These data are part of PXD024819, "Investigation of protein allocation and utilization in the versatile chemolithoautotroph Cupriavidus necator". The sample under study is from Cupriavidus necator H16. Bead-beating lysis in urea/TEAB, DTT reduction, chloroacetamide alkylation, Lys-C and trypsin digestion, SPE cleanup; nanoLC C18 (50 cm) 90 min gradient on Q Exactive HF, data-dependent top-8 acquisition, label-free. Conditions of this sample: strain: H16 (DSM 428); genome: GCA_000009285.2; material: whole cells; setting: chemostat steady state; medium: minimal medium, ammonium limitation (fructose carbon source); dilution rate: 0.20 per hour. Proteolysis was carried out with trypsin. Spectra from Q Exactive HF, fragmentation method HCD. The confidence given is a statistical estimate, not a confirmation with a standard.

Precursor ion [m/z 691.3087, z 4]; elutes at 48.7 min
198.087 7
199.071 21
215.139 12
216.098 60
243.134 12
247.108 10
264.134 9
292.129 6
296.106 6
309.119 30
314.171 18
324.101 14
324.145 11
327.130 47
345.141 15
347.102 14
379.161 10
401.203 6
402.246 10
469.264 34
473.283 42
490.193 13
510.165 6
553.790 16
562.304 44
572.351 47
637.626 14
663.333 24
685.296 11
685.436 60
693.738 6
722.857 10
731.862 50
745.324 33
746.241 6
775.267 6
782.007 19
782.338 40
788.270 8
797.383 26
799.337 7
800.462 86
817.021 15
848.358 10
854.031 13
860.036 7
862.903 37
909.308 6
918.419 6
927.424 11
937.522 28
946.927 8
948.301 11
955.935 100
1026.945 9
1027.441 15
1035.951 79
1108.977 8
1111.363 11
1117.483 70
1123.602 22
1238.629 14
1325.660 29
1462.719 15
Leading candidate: ALESQYC(+57.02)GEMMHSDWHDLVANIR
Match probability: 0.99
Monoisotopic mass: 2761.2047 Da; Protein match: Uptake hydrogenase large subunit (hoxG, P31891); Protein positions: 477-499; Observed mass: 2761.206 Da; Order taken from the database: A1-L2, N21-R23
Annotated peaks:
y3: 402.25
y4: 473.28
y5: 572.35
y6: 685.44
y7: 800.46
y8: 937.52
y8^2: 469.26
y9: 1123.60
y9^2: 562.30
y10: 1238.63
y11: 1325.66
y11^2: 663.33
y12: 1462.72
y12^2: 731.86
y13^2: 797.38
y14^2: 862.90
y15^2: 927.42
y16^2: 955.94
y16^3: 637.63
y17^2: 1035.95
y18^2: 1117.48
y18^3: 745.32
y20^3: 817.02
y21^3: 860.04
b3: 314.17
b4: 401.20
y9-17^2: 553.79
y12-18^2: 722.86
y15-18^2: 918.42
y16-18^2: 946.93
y17-18^2: 1026.95
y17-17^2: 1027.44
y18-17^2: 1108.98
internal SQ-18: 198.09
internal LE-28: 215.14
internal SQ: 216.10
internal LE: 243.13
internal QY-28: 264.13
internal QY: 292.13
internal YC(+57.02)-28: 296.11
internal YC(+57.02): 324.10
internal WH: 324.15
internal ESQ-18: 327.13
internal ESQ: 345.14
internal C(+57.02)GE: 347.10
internal SQY: 379.16
internal YC(+57.02)GE: 510.17